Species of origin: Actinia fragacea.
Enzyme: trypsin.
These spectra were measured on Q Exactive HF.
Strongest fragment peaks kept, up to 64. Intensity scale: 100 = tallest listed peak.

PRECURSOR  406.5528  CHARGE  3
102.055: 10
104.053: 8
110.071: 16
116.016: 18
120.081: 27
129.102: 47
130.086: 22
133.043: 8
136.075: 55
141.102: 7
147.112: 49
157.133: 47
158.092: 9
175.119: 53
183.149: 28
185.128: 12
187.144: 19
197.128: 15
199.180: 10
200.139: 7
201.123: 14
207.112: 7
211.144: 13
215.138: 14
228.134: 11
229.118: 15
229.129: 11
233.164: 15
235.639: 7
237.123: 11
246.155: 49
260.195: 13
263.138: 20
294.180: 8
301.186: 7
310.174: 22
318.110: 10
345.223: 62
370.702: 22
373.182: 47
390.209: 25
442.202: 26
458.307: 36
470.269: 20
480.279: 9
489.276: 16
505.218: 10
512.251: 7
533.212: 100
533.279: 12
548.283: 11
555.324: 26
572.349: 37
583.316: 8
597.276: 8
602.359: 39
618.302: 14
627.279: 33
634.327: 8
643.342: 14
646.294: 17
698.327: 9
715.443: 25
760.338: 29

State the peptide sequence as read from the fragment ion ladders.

The precursor ion (m/z 406.5528, charge 3+) has a neutral mass of 1216.637 Da.

Series: y; read from: C-terminus; start: water plus a proton (19.018):
y1 175.119: +156.101 = R
y2 246.155: +71.036 = A
y3 345.223: +99.068 = V
y4 458.307: +113.084 = L/I
y5 572.349: +114.042 = N
From the final y ion to the whole peptide (MH+): 645.29 = an unassigned stretch

The b series goes from the N-terminus, and its starting value is a proton (1.007):
b? 373.182: +372.175 = a mass that would fit W + W
b? 533.212: +160.030 = C(+57.02)
b? 646.294: +113.082 = L/I
b? 760.338: +114.044 = N

The steps fix {372.175}C(+57.02)LNLVAR, where a mass stands for residues that they leave open. Leu and Ile weigh the same, so both are written L.

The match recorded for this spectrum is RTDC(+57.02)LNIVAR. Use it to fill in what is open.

372.175: RTD, 372.176 by calculation
The whole peptide comes to 1216.635 Da, against 1216.637 measured.

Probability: 0.99
Fragment matches: 133.043 immonium C(cam); 158.092 y1-NH3; 175.119 y1; 229.129 y2-NH3; 246.155 y2; 345.223 y3; 373.182 b3; 458.307 y4; 505.218 a4; 533.212 b4; 555.324 y5-NH3; 572.349 y5; 618.302 a5; 646.294 b5; 760.338 b6